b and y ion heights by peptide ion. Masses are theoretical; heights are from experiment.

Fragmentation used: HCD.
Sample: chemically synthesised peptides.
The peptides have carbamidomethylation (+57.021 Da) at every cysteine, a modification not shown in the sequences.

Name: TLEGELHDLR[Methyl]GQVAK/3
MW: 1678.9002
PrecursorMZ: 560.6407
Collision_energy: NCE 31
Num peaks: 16
147.1128 4 y1
215.1390 22 b2
218.1499 4 y2
317.2183 2 y3
393.2532 15 y7(2+)
502.2984 2 y5
519.2961 10 y9(2+)
575.8382 11 y10(2+)
640.3595 5 y11(2+)
668.8702 47 y12(2+)
733.3915 100 y13(2+)
785.4992 5 y7
789.9335 7 y14(2+)
895.4156 3 b8
900.5261 5 y8
1037.5851 4 y9

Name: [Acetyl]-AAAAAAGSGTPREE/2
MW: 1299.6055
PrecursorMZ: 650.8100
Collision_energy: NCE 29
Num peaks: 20
148.0604 3 y1
185.0921 23 b2
256.1292 63 b3
327.1663 100 b4
398.2034 93 b5
433.2041 2 y3
469.2405 35 b6
526.2620 18 b7
530.2569 54 y4
613.2940 4 b8
631.3046 11 y5
670.3155 5 b9
688.3260 27 y6
771.3632 3 b10
775.3581 19 y7
832.3795 78 y8
903.4166 46 y9
974.4537 35 y10
1024.5171 2 b12
1045.4908 13 y11

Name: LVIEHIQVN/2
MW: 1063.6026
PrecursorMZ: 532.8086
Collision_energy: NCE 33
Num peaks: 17
133.0608 100 y1
213.1598 53 b2
232.1292 25 y2
326.2438 4 b3
360.1878 6 y3
417.2476 3 b7(2+)
455.2864 4 b4
473.2718 3 y4
476.2665 5 y8(2+)
592.3453 50 b5
610.3307 15 y5
705.4294 36 b6
739.3734 7 y6
833.4880 51 b7
852.4574 48 y7
932.5564 11 b8
951.5258 9 y8

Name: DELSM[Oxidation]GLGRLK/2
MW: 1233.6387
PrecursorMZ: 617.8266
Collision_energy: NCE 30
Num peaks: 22
147.1128 12 y1
245.0768 100 b2
260.1969 9 y2
358.1609 27 b3
395.7338 9 y7(2+)
416.2980 5 y3
439.2498 40 y8(2+)
445.1929 12 b4
473.3195 31 y4
488.2318 5 b9(2+)
495.7919 58 y9(2+)
544.7739 1 b10(2+)
560.3132 27 y10(2+)
592.2283 1 b5
643.4250 62 y6
649.2498 3 b6
762.3339 2 b7
790.4604 24 y7
877.4924 50 y8
975.4564 7 b9
990.5765 10 y9
1088.5405 6 b10

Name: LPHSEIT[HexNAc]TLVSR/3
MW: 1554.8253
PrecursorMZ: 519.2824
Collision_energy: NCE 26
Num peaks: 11
175.1190 8 y1
211.1441 53 b2
262.1510 33 y2
288.1792 5 y5(2+)
348.2030 100 b3
361.2194 70 y3
435.2350 35 b4
440.2427 16 y6(2+)
474.3035 43 y4
564.2776 45 b5
575.3511 68 y5